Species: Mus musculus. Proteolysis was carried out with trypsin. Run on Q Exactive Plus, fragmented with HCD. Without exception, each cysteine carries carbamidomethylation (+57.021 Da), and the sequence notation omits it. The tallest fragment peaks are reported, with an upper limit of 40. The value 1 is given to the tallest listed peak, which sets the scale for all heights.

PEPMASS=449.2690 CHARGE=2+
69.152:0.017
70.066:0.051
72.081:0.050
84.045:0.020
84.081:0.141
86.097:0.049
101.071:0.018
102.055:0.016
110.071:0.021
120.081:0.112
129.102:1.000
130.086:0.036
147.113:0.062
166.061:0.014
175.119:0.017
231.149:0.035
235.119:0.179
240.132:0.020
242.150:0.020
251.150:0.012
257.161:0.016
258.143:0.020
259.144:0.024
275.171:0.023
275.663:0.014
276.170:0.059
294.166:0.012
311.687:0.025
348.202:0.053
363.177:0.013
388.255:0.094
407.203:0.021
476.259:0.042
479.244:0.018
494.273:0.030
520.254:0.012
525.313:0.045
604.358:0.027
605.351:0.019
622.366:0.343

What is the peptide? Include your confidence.
FKPHLQK
P(correct): 99%

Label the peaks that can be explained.
147.113: y1
275.171: y2
388.255: y3
525.313: y4
622.366: y5
311.687: y5(2+)
276.170: b2
129.102: y1-18
130.086: y1-17
257.161: y2-18
258.143: y2-17
259.144: b2-17
605.351: b5-18
348.202: int. PHL
476.259: int. PHLQ
70.066: imm P
84.045: imm Q-17
84.081: imm K-17
86.097: imm L/I
101.071: imm Q
110.071: imm H
120.081: imm F